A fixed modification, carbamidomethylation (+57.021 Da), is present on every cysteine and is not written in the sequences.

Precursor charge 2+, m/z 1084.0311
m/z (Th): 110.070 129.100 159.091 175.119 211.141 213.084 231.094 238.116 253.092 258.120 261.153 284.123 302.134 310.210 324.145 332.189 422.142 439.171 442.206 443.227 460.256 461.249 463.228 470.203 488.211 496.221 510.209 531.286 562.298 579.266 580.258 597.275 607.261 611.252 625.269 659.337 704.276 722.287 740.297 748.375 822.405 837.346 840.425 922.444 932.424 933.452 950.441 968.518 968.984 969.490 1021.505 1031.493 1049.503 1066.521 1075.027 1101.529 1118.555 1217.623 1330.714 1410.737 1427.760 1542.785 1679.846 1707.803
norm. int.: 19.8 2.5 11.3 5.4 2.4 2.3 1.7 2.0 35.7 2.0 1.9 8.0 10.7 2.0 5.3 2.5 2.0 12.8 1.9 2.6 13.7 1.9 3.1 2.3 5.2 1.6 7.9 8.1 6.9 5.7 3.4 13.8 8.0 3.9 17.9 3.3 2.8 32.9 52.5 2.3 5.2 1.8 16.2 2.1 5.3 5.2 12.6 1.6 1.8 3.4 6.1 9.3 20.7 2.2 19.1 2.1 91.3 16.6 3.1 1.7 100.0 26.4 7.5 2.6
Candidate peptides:
1) ETAWHDPIVPAQYQAPSTR (99%)
Formula: C97H143N27O30
Calculated monoisotopic mass: 2166.0494 Da
Share of listed intensity explained: 92%
Protein: Tektin bundle-interacting protein 1 (TEKTIP1, A6NCJ1)
Location: 115-133
Residues whose order the peaks leave open: E1-T2, A11-Q12, P16-T18
What each peak is: 175.119 -> y1; 460.256 -> y4; 531.286 -> y5; 659.337 -> y6; 822.405 -> y7; 1021.505 -> y9; 1118.555 -> y10; 1217.623 -> y11; 1330.714 -> y12; 1427.760 -> y13; 1542.785 -> y14; 1679.846 -> y15; 840.425 -> y15++; 968.984 -> y17++; 231.094 -> b2; 302.134 -> b3; 488.211 -> b4; 625.269 -> b5; 740.297 -> b6; 837.346 -> b7; 950.441 -> b8; 1049.503 -> b9; 1707.803 -> b15; 443.227 -> y4-NH3; 1101.529 -> y10-NH3; 1410.737 -> y13-NH3; 213.084 -> b2-H2O; 284.123 -> b3-H2O; 470.203 -> b4-H2O; 607.261 -> b5-H2O; 722.287 -> b6-H2O; 932.424 -> b8-H2O; 1031.493 -> b9-H2O; 597.275 -> a5; 922.444 -> a8; 1075.027 -> precursor-H2O++; 211.141 -> internal PI; 253.092 -> internal HD; 310.210 -> internal PIV; 324.145 -> internal WH; 439.171 -> internal WHD; 463.228 -> internal HDPI; 510.209 -> internal AWHD; 110.070 -> H immonium; 159.091 -> W immonium; 969.490 -> y17++ isotope

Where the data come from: The sample was taken from Homo sapiens. Conditions of this sample: material: ejaculated spermatozoa. The proteins were cleaved with trypsin. Precursors were fragmented using HCD.